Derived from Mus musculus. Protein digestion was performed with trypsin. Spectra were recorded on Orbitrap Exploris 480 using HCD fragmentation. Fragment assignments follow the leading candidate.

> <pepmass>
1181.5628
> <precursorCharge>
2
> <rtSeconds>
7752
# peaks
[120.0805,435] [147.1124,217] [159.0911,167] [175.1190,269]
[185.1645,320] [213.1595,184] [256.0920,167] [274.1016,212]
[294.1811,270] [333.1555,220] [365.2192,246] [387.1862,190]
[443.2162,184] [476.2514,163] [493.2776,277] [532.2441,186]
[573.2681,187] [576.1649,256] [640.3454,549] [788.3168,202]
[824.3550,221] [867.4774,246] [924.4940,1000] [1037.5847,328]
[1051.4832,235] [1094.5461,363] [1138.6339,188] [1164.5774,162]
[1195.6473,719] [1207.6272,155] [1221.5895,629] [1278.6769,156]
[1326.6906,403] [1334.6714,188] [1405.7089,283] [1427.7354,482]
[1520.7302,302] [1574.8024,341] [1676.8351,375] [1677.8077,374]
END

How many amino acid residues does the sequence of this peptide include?
Residue count: 23.

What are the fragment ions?
* 147.1124 = y1
* 294.1811 = y2
* 365.2192 = y3
* 493.2776 = y4
* 640.3454 = y5
* 867.4774 = y8
* 924.4940 = y9
* 1037.5847 = y10
* 1138.6339 = y11
* 1195.6473 = y12
* 1326.6906 = y13
* 1427.7354 = y14
* 1574.8024 = y15
* 213.1595 = b2
* 443.2162 = b4
* 788.3168 = b8
* 476.2514 = y4-17
* 185.1645 = a2
* 333.1555 = internal-GGAF
* 120.0805 = F immonium

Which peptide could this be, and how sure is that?
IVDDC(cam)GGAFTMGTIGGGIFQAFK
Estimated probability: 99%
Probably co-isolated: GSELWLGVDALGLNIYEQNDR/2 at m/z 1181.58, with y1 175.1190, b3 274.1016, b4 387.1862, y4 532.2441, b5 573.2681, y6 824.3550, y8 1051.4832, y10 1221.5895, y11 1334.6714, y12 1405.7089, y13 1520.7302, y15 1676.8351